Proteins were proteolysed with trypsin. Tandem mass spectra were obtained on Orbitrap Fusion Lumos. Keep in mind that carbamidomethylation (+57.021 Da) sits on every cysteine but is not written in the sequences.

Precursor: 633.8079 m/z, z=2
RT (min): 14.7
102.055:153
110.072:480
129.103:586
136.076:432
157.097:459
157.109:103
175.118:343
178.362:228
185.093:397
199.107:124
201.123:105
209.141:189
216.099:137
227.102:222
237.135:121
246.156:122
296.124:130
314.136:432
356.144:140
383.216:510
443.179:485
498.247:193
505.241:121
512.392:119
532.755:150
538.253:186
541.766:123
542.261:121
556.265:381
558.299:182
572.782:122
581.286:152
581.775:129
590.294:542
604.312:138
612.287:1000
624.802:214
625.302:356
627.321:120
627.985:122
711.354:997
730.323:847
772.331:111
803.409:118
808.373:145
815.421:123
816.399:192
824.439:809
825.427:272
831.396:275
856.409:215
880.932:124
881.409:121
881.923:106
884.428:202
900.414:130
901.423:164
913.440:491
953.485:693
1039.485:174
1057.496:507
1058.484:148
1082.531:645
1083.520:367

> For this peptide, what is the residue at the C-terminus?
Arginine, written R.

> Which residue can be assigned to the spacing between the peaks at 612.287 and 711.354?
Between the peaks lies a gap of 99.067, matching valine (V), for which the residue mass is 99.068.

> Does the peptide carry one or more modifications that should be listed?
No, there is none to report.

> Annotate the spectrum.
175.118 -> y1 | 246.156 -> y2 | 383.216 -> y3 | 498.247 -> y4 | 612.287 -> y5 | 711.354 -> y6 | 824.439 -> y7 | 953.485 -> y8 | 1082.531 -> y9 | 541.766 -> y9++ | 590.294 -> y10++ | 185.093 -> b2 | 314.136 -> b3 | 443.179 -> b4 | 556.265 -> b5 | 157.109 -> y1-H2O | 581.286 -> y10-H2O++ | 581.775 -> y10-NH3++ | 296.124 -> b3-H2O | 538.253 -> b5-H2O | 157.097 -> a2 | 624.802 -> prec-H2O++ | 625.302 -> prec-NH3++ | 199.107 -> PE-CO internal | 227.102 -> PE internal | 356.144 -> PEE internal | 102.055 -> immonium E | 110.072 -> immonium H

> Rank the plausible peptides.
SPEELVNDHAR
Est. probability: 0.99

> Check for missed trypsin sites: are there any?
None were missed.

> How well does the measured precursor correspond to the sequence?
m/z (calc) = 633.8073; error = +1.0 ppm.

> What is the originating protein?
Sperm protein associated with the nucleus on the X chromosome C (SPANXC, Q9NY87), residues 63 to 73 (other genes whose proteins hold it: 1).